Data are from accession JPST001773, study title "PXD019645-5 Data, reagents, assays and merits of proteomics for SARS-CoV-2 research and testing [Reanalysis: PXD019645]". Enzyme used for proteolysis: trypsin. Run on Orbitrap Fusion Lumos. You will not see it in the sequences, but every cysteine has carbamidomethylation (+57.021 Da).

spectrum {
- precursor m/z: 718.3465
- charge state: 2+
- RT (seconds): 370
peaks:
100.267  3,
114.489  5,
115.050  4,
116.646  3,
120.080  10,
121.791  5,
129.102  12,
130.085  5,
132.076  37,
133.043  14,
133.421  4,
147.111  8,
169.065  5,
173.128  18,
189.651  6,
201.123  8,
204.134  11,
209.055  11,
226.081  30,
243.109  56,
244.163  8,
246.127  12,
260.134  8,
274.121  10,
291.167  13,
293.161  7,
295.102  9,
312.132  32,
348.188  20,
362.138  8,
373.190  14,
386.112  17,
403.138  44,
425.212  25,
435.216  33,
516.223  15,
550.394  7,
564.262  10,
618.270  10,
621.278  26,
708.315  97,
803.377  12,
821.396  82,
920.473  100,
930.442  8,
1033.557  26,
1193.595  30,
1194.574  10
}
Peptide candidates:
1) NQCIVISGESGSGK 99%
PTMs: only the fixed ones
Share of listed intensity explained: 76%
Bond coverage: 12 of 13
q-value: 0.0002
Measured neutral mass: 1434.678 Da
Residues whose order the peaks leave open: N1-Q2
Matched peaks: 129.102 [y1-H2O], 130.085 [y1-NH3], 133.043 [imm C(cam)], 147.111 [y1], 173.128 [int(IS-CO)], 201.123 [int(IS)], 204.134 [y2], 226.081 [b2-NH3], 243.109 [b2], 246.127 [int(CI-CO)], 274.121 [int(CI)], 291.167 [y3], 348.188 [y4], 373.190 [int(CIV)], 386.112 [b3-NH3], 403.138 [b3], 435.216 [y5], 516.223 [b4], 564.262 [y6], 621.278 [y7], 708.315 [y8], 803.377 [y9-H2O], 821.396 [y9], 920.473 [y10], 1033.557 [y11], 1193.595 [y12]